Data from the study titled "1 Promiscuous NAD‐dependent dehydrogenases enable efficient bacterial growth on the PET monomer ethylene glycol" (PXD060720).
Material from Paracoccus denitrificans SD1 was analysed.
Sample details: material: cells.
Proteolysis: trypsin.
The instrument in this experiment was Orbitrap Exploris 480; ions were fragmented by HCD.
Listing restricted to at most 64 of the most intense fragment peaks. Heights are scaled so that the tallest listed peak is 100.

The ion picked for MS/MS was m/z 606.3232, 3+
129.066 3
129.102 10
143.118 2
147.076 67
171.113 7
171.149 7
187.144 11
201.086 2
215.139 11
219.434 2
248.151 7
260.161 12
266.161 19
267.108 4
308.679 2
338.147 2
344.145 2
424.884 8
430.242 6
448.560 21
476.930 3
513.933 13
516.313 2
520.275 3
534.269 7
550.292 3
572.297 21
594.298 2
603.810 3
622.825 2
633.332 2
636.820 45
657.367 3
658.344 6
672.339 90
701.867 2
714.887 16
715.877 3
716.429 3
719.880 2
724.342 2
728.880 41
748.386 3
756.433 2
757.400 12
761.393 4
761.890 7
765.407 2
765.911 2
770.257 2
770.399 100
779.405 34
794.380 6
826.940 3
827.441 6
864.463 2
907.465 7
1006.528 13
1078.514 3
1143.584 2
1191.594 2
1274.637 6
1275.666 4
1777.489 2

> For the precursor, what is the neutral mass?
Mass (neutral) 1815.948 Da, computed as (m/z − 1.00728) × 3.

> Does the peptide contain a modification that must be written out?
No modifications to list.

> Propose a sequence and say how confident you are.
HKAEQEALVHEAITIGA - 0.99

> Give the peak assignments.
129.066: y2-H2O | 143.118: int(IG-CO) | 147.076: y2 | 171.113: int(IG) | 187.144: int(IT-CO) | 201.086: int(AE) | 215.139: int(IT) | 248.151: b2-H2O | 260.161: y3 | 266.161: b2 | 267.108: int(HE) | 338.147: int(HEA) | 572.297: b10²⁺ | 594.298: b5 | 636.820: b11²⁺ | 672.339: b12²⁺ | 719.880: b13-H2O²⁺ | 728.880: b13²⁺ | 770.399: b14-H2O²⁺ | 779.405: b14²⁺ | 794.380: b7 | 826.940: b15-H2O²⁺ | 827.441: b15-NH3²⁺ | 864.463: b16²⁺ | 907.465: b8 | 1006.528: b9 | 1143.584: b10

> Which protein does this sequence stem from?
2-oxoglutarate dehydrogenase E1 component (Pden_0555, A1AZH3), residues 972 to 988.

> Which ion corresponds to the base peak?
At m/z 770.399: b14-H2O²⁺, corresponding to the first 14 residues (HKAEQEALVHEAIT), charge 2+ after loss of water.